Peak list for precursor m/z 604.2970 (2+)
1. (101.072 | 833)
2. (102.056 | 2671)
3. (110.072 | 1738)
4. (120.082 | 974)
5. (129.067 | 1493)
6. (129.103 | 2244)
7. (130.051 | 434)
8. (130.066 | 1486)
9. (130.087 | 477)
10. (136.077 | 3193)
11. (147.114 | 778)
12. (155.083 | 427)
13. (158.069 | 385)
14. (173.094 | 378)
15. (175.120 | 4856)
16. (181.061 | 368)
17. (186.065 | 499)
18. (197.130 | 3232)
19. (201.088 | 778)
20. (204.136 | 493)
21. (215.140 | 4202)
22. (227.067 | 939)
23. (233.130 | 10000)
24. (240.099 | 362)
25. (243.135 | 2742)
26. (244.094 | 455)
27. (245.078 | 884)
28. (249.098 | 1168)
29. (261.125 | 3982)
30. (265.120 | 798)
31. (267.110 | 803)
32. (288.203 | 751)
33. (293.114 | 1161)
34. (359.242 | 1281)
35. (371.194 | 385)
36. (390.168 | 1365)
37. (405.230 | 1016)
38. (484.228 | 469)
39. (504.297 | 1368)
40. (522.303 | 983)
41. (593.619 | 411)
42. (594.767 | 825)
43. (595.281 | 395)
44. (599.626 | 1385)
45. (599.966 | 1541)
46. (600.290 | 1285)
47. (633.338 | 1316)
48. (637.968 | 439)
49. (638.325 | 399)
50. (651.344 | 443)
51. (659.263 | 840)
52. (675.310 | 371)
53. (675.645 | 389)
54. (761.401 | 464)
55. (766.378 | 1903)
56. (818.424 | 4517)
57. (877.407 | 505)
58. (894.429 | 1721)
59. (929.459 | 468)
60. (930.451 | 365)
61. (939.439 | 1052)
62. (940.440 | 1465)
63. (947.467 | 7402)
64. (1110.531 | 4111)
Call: PYEGQEVMVR (prob. 99%)
PTMs: none
Chemical formula: C52H82N14O17S
Monoisotopic mass: 1206.5703 Da
Mass error: +7.6 ppm
Bond coverage: 8 of 9
Observed mass: 1206.579 Da
Order not shown by the fragments: M8-V9
Peak identities: a2+ 233.130; y8+ 947.467; y1+ 175.120; y7+ 818.424; y9+ 1110.531; b2+ 261.125; immonium Y 136.077; immonium E 102.056; y4+ 504.297; b3+ 390.168; y5+ 633.338; internal YE 293.114; y3+ 405.230; immonium Q 101.072; internal YE-CO 265.120; y8-H2O+ 929.459; y6+ 761.401

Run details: The biological source of the sample is Homo sapiens. Sample details: method: Q Exactive, LC-MS/MS. Method used for fragmentation: HCD.